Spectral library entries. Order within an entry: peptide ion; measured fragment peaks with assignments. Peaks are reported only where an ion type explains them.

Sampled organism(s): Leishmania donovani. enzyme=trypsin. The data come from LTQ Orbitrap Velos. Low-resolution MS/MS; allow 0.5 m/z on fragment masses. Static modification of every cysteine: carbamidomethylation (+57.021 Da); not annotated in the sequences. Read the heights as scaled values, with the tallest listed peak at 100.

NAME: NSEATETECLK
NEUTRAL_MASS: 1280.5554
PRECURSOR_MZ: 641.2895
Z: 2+
# mz	Height (%)	Annotation
202.1	13	b_2
314.2	21	b_3-NH3
331.1	37	b_3
384.2	17	b_4-H2O
385.2	26	b_4-NH3
402.3	21	b_4
420.3	25	y_3
476.4	6	y_8^2+
485.3	6	b_5-H2O
503.4	9	b_5
549.4	21	y_4
615.4	8	b_6-NH3
650.4	82	y_5
733.3	12	b_7
779.4	46	y_6
862.5	18	b_8 or y_7-H2O
880.5	100	y_7
933.5	15	y_8-H2O
951.6	56	y_8
952.5	16	y_8 13C
1062.6	19	y_9-H2O
1080.5	40	y_9
1150.6	11	y_10-NH3
//
Est. probability: 0.99

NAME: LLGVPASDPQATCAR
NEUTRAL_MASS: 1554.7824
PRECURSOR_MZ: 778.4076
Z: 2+
# mz	Height (%)	Annotation
284.2	3	b_3
355.3	24	a_4
452.4	3	a_5
480.3	3	b_5
706.4	8	y_6
785.4	6	y_7-H2O
803.4	26	y_7
918.4	4	y_8
1005.5	8	y_9
1049.6	7	b_11
1173.5	100	y_11
1293.6	4	b_13-NH3
1329.6	5	y_13
//
Est. probability: 0.99